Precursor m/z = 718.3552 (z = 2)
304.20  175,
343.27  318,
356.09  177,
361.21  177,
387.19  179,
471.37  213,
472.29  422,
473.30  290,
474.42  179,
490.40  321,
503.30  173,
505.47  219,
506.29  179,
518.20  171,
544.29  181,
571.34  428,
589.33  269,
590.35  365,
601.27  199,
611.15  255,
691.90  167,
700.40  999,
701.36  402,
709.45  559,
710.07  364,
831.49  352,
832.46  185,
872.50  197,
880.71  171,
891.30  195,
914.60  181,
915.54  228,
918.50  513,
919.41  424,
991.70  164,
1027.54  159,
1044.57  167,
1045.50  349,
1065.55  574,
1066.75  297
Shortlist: {"TLGVM[Oxidation]SGGGADLWR": 0.99}
PTMs: oxidation on M5
Monoisotopic mass: 1434.6925 Da
Intensity explained: 30%
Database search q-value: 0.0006
Species: Cutibacterium granulosum
Interpreted peaks: 1065.55 = y10; 709.45 = precursor-H2O^2+; 918.50 = y9; 831.49 = y8; 343.27 = y2-H2O or a4; 1066.75 = y10 isotope; 589.33 = y4; 832.46 = y8 isotope; 361.21 = y2; 518.20 = b5

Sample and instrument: Organism(s): Cutibacterium granulosum DSM 20700. Protease: trypsin. Recorded with CID fragmentation (instrument: Orbitrap Fusion Lumos). Fragment tolerance: 0.5 m/z.